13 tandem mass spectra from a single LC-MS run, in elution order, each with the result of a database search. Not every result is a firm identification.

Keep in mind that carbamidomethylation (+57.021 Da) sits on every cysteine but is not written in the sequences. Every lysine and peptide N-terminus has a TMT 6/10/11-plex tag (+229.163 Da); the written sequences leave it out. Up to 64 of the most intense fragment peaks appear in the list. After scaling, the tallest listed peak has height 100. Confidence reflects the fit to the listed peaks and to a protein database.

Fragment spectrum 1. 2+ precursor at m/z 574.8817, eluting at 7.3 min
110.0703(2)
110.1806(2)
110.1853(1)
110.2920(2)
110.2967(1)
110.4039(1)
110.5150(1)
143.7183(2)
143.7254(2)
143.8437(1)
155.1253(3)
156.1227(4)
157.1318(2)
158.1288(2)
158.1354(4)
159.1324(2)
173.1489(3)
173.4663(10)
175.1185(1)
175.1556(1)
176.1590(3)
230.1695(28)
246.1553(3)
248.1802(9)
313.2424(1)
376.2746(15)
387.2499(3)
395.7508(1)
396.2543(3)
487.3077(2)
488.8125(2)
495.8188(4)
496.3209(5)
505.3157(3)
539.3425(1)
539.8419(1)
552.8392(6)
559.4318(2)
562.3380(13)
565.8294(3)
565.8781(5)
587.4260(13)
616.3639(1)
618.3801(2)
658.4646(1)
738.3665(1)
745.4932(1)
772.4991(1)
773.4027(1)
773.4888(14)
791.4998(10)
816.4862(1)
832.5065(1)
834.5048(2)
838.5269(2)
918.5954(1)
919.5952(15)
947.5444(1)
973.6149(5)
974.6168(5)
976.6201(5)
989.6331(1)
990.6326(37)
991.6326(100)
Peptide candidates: no confident match

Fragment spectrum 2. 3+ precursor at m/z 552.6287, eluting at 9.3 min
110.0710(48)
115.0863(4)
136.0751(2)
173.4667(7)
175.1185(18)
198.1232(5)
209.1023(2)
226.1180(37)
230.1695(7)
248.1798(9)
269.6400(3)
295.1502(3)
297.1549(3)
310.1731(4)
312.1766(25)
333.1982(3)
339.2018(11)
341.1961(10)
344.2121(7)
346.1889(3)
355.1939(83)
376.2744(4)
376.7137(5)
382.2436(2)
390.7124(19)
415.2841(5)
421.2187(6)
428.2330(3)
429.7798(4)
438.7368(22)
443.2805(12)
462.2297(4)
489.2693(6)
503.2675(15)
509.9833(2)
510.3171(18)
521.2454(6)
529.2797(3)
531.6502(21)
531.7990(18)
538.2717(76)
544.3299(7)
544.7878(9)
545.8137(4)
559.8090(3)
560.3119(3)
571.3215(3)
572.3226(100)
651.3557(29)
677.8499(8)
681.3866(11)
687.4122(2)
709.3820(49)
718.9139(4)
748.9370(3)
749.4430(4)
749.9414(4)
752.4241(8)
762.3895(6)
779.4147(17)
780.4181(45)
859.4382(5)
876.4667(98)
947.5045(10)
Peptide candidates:
#1 NVEHAPQIPEHR, 99%
Formula: C69[13C]4H115N22[15N]O21
Peaks accounted for: 110.0710 (immonium H) | 175.1185 (y1) | 198.1232 (PQ-28 internal) | 209.1023 (HA internal) | 226.1180 (PQ internal) | 230.1695 (tag ion) | 269.6400 (y4^2+) | 295.1502 (y2-17) | 297.1549 (APQ internal) | 312.1766 (y2) | 339.2018 (PQI internal) | 344.2121 (b1) | 346.1889 (b4-18^2+) | 355.1939 (b4^2+) | 390.7124 (b5^2+) | 415.2841 (a2) | 438.7368 (y7^2+) | 443.2805 (b2) | 503.2675 (b7^2+) | 521.2454 (y4-17) | 538.2717 (y4) | 544.3299 (a3) | 559.8090 (b8^2+) | 560.3119 (b8^2+ isotope) | 572.3226 (b3) | 651.3557 (y5) | 681.3866 (a4) | 709.3820 (b4) | 752.4241 (a5) | 762.3895 (y6-17) | 779.4147 (y6) | 780.4181 (b5) | 859.4382 (y7-17) | 876.4667 (y7) | 947.5045 (y8)

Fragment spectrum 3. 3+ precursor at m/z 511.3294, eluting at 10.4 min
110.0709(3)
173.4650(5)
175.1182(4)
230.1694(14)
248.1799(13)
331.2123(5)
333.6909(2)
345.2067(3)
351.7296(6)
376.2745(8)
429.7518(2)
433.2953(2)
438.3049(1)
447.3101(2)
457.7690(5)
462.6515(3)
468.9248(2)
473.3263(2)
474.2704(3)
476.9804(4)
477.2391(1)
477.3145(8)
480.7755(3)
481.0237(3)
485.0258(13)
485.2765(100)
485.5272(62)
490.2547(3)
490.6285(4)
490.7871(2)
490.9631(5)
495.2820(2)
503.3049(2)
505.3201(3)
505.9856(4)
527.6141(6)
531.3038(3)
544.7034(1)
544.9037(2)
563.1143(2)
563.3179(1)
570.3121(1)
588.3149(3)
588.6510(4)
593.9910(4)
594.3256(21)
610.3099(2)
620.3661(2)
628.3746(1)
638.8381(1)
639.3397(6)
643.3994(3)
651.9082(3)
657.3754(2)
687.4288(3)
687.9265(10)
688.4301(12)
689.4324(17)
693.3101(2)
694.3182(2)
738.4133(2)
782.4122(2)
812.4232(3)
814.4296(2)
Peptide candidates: unidentified

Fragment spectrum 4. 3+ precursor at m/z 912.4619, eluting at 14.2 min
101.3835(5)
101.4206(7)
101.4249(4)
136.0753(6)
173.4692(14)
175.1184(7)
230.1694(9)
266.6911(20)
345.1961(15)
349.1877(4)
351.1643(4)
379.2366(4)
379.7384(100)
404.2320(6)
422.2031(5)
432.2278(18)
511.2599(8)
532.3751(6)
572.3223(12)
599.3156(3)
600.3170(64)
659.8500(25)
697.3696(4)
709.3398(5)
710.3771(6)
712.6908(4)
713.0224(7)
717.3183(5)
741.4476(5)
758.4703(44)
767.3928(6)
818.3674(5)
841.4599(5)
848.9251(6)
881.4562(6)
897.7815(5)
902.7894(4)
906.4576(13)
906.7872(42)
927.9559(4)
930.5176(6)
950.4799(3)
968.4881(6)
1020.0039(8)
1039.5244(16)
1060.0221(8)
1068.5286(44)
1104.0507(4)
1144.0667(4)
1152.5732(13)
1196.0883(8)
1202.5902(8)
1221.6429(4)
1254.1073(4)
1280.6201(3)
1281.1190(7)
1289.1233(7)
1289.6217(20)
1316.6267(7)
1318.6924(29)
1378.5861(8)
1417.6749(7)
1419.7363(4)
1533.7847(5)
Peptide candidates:
#1 DSPAPPSSAYNTPYQGDPEKR, 99%
Formula: C114[13C]8H185N29[15N]2O40
Peaks accounted for: 136.0753 (immonium Y) | 175.1184 (y1) | 230.1694 (tag ion) | 266.6911 (y2^2+) | 345.1961 (b1) | 379.7384 (y4^2+) | 404.2320 (a2) | 432.2278 (b2) | 532.3751 (y2) | 572.3223 (a4) | 600.3170 (b4) | 659.8500 (y9^2+) | 697.3696 (b5) | 710.3771 (y10^2+) | 741.4476 (y4-17) | 758.4703 (y4) | 767.3928 (y11^2+) | 848.9251 (y12^2+) | 881.4562 (b7) | 906.4576 (parent-18^3+) | 906.7872 (parent-17^3+) | 927.9559 (y14^2+) | 930.5176 (y6) | 950.4799 (b8-18) | 968.4881 (b8) | 1020.0039 (y16^2+) | 1039.5244 (b9) | 1060.0221 (y17-17^2+) | 1068.5286 (y17^2+) | 1104.0507 (y18^2+) | 1144.0667 (y19-17^2+) | 1152.5732 (y19^2+) | 1196.0883 (y20^2+) | 1202.5902 (b10) | 1221.6429 (y8) | 1281.1190 (b20^2+) | 1316.6267 (b11) | 1318.6924 (y9) | 1417.6749 (b12) | 1419.7363 (y10) | 1533.7847 (y11)

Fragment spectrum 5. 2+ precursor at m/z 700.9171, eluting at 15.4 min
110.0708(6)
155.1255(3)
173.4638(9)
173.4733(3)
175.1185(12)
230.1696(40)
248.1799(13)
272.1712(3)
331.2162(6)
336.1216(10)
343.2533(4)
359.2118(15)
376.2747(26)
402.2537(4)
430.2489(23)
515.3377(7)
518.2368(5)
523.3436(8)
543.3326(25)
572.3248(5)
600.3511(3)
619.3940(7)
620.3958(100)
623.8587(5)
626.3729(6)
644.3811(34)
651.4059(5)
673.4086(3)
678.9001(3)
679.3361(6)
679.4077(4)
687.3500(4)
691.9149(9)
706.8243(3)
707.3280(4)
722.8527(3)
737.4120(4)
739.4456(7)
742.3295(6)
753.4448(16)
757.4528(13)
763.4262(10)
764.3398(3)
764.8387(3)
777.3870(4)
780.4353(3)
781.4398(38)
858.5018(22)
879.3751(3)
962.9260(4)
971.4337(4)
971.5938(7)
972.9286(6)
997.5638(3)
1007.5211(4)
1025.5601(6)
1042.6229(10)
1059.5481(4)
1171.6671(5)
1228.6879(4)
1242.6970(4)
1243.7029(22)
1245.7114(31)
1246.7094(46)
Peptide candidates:
#1 EAITHPFK, 99%
Formula: C60[13C]8H107N13[15N]2O16
Peaks accounted for: 110.0708 (immonium H) | 230.1696 (tag ion) | 331.2162 (a1) | 359.2118 (b1) | 376.2747 (y1) | 402.2537 (a2) | 430.2489 (b2) | 515.3377 (a3) | 523.3436 (y2) | 543.3326 (b3) | 620.3958 (y3) | 626.3729 (b4-18) | 644.3811 (b4) | 691.9149 (parent-18^2+) | 739.4456 (y4-18) | 753.4448 (a5) | 757.4528 (y4) | 763.4262 (b5-18) | 781.4398 (b5) | 858.5018 (y5) | 971.5938 (y6) | 997.5638 (a7) | 1025.5601 (b7) | 1042.6229 (y7)

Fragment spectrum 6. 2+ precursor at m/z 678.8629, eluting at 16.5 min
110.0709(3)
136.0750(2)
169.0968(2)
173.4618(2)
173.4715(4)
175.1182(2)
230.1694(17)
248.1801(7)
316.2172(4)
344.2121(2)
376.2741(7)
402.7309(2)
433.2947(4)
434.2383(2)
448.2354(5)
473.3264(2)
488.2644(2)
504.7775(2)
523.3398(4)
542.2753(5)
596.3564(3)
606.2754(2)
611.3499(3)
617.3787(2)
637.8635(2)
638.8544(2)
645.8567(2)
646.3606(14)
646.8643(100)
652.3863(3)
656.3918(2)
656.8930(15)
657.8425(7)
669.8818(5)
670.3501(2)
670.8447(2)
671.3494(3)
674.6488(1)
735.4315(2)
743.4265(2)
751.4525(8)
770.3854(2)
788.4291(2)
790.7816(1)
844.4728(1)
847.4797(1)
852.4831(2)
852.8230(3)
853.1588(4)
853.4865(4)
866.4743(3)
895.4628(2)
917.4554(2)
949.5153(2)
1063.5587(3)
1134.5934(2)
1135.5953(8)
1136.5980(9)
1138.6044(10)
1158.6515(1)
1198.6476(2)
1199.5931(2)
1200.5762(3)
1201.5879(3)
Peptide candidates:
#1 NM[+15.9949]DVEFK, 90%
Formula: C54[13C]8H99N11[15N]2O18S
Peaks accounted for: 230.1694 (tag ion) | 316.2172 (a1) | 344.2121 (b1) | 376.2741 (y1) | 523.3398 (y2) | 542.2753 (b3-64) | 606.2754 (b3) | 646.8643 (parent-64^2+) | 652.3863 (y3) | 670.3501 (parent-17^2+) | 751.4525 (y4) | 770.3854 (b5-64) | 866.4743 (y5) | 917.4554 (b6-64) | 949.5153 (y6-64)

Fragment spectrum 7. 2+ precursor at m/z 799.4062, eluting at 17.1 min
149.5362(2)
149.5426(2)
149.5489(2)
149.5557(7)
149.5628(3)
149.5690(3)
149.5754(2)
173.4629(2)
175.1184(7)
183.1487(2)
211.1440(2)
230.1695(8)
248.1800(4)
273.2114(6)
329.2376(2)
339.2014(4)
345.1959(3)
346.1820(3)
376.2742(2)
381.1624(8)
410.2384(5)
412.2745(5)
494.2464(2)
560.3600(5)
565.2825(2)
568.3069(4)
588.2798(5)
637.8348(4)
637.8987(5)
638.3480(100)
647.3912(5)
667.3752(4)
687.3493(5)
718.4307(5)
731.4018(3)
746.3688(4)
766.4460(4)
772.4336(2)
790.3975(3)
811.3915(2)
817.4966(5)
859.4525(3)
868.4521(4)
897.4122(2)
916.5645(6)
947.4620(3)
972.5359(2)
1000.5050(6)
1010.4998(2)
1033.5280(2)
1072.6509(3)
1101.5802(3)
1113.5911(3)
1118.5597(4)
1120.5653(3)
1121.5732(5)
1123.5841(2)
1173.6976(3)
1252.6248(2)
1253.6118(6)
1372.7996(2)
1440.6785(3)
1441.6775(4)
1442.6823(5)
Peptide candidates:
#1 DGYGTSSLIEGNR, 90%
Formula: C64[13C]4H109N18[15N]O25
Peaks accounted for: 175.1184 (y1) | 230.1695 (tag ion) | 345.1959 (b1) | 346.1820 (y3) | 565.2825 (b3) | 790.3975 (parent-18^2+) | 897.4122 (b7) | 1010.4998 (b8) | 1033.5280 (y10) | 1123.5841 (b9) | 1252.6248 (b10) | 1253.6118 (y12)

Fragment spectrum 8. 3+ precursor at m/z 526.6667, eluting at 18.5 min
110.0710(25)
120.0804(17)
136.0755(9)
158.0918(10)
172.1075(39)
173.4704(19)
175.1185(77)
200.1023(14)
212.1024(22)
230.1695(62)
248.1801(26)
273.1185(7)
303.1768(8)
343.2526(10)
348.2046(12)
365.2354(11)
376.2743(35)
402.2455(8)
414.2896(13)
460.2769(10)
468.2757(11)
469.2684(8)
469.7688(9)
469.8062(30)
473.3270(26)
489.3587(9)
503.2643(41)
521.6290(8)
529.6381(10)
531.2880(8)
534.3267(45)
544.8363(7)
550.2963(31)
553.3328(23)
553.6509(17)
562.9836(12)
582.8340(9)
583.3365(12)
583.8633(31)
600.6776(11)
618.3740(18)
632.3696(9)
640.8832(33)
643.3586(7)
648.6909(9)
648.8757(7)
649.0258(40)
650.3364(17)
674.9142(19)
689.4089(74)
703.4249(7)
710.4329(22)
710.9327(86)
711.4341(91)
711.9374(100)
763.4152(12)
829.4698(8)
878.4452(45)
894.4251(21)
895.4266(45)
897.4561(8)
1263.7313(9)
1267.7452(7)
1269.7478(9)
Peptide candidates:
#1 LFKEEPK, 90%
Formula: C66[13C]12H127N12[15N]3O18
Peaks accounted for: 120.0804 (immonium F) | 230.1695 (tag ion) | 343.2526 (b1) | 376.2743 (y1) | 473.3270 (y2) | 544.8363 (y5^2+) | 553.3328 (b5^2+) | 618.3740 (y6^2+)

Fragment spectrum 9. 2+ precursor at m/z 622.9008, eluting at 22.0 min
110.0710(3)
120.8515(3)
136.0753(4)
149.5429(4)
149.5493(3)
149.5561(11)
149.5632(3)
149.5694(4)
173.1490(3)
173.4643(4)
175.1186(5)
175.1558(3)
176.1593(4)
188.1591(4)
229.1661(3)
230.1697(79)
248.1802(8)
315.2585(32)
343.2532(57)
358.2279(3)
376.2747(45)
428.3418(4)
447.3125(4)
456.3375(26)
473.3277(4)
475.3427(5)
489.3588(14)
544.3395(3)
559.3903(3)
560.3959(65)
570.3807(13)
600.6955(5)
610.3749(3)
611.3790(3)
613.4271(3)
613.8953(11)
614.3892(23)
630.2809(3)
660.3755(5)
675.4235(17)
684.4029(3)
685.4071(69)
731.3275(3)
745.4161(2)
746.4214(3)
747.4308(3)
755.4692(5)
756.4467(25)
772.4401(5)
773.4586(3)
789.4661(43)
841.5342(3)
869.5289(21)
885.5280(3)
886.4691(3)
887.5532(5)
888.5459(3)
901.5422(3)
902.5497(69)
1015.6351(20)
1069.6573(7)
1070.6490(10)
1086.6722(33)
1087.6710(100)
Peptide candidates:
#1 IINDALK, 99%
Formula: C51[13C]8H103N11[15N]2O15
Peaks accounted for: 230.1697 (tag ion) | 315.2585 (a1) | 343.2532 (b1) | 376.2747 (y1) | 428.3418 (a2) | 456.3375 (b2) | 489.3588 (y2) | 560.3959 (y3) | 570.3807 (b3) | 613.8953 (parent-18^2+) | 614.3892 (parent-17^2+) | 675.4235 (y4) | 685.4071 (b4) | 756.4467 (b5) | 772.4401 (y5-17) | 789.4661 (y5) | 841.5342 (a6) | 869.5289 (b6) | 885.5280 (y6-17) | 902.5497 (y6)
Probably mixed in: LSTEICSITPNEDR (3+, m/z 621.98): 175.1186 (y1) | 630.2809 (y5) | 660.3755 (b4) | 731.3275 (y6) | 773.4586 (b5)

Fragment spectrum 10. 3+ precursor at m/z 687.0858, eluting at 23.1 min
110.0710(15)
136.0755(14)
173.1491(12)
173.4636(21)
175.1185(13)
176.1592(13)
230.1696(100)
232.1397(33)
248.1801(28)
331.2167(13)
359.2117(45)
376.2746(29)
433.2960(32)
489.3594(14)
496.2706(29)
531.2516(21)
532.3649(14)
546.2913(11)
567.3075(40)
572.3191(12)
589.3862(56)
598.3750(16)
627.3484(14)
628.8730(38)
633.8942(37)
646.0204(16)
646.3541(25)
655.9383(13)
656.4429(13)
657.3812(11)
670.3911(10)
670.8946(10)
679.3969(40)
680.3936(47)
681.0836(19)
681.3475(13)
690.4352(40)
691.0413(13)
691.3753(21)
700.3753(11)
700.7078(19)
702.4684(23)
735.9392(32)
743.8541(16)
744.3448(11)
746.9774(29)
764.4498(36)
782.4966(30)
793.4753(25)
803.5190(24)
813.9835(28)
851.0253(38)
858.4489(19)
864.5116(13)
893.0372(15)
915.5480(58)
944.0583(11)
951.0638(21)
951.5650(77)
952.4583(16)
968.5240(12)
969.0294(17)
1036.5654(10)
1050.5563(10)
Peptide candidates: no confident match

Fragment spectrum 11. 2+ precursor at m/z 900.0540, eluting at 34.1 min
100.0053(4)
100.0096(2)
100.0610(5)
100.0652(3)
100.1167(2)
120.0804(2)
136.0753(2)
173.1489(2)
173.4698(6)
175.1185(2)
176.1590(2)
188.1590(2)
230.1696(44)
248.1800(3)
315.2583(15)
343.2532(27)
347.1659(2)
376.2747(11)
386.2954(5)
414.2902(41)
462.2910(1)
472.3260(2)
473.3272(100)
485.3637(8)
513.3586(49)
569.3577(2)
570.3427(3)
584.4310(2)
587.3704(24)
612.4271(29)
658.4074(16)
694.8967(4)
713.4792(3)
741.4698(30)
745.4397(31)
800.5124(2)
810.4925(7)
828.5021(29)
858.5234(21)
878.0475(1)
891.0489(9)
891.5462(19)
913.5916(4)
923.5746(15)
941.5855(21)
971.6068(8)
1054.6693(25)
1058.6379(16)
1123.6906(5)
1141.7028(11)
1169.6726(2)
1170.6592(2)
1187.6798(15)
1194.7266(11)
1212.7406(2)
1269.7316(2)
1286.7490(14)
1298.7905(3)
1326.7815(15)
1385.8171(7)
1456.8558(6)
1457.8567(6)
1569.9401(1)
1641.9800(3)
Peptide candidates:
#1 LAVVESLLSANPK, 99%
Formula: C76[13C]8H145N17[15N]2O23
Peaks accounted for: 230.1696 (tag ion) | 315.2583 (a1) | 343.2532 (b1) | 376.2747 (y1) | 386.2954 (a2) | 414.2902 (b2) | 473.3272 (y2) | 485.3637 (a3) | 513.3586 (b3) | 569.3577 (y3-18) | 570.3427 (y3-17) | 584.4310 (a4) | 587.3704 (y3) | 612.4271 (b4) | 658.4074 (y4) | 713.4792 (a5) | 741.4698 (b5) | 745.4397 (y5) | 810.4925 (b6-18) | 828.5021 (b6) | 858.5234 (y6) | 891.0489 (parent-18^2+) | 891.5462 (parent-17^2+) | 913.5916 (a7) | 923.5746 (b7-18) | 941.5855 (b7) | 971.6068 (y7) | 1054.6693 (b8) | 1058.6379 (y8) | 1123.6906 (b9-18) | 1141.7028 (b9) | 1169.6726 (y9-18) | 1170.6592 (y9-17) | 1187.6798 (y9) | 1194.7266 (b10-18) | 1212.7406 (b10) | 1269.7316 (y10-17) | 1286.7490 (y10) | 1298.7905 (a11) | 1326.7815 (b11) | 1385.8171 (y11) | 1456.8558 (y12) | 1457.8567 (y12 isotope)

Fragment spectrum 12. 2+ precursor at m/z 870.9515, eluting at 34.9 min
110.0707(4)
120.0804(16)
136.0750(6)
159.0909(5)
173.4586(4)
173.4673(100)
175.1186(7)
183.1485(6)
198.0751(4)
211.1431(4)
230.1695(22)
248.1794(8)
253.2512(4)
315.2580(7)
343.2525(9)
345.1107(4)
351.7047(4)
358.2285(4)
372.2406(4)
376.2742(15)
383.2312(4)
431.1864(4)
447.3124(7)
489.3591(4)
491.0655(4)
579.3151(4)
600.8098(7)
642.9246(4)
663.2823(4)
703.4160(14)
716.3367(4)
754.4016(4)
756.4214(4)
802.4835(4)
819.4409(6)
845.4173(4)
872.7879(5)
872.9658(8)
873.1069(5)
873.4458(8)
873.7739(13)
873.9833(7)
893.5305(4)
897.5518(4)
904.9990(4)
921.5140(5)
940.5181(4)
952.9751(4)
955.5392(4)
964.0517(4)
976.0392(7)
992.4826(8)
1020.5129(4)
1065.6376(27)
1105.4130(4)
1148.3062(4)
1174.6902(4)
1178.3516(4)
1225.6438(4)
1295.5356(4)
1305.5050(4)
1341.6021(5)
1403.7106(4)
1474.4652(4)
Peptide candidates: no reliable match

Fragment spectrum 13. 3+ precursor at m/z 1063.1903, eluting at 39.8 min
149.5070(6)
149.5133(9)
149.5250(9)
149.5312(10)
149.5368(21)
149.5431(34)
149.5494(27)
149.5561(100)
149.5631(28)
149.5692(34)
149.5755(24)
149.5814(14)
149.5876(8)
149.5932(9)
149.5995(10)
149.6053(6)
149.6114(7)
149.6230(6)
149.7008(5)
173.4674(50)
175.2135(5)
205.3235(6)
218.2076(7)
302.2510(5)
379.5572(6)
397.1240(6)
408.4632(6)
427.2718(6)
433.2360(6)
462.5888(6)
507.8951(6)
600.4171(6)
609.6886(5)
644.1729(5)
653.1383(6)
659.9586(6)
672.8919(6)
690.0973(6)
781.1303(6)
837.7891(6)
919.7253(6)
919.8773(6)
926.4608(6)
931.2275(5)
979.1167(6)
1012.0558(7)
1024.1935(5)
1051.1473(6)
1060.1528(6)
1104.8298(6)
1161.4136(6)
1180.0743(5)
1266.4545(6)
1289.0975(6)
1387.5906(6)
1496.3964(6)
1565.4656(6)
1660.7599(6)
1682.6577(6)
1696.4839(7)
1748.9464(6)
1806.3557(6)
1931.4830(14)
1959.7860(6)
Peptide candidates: no peptide assigned

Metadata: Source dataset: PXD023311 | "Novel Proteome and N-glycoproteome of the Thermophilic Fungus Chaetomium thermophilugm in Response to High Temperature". Organism(s): Thermochaetoides thermophila. Protease: trypsin. Instrument = Q Exactive Plus; fragmentation = HCD.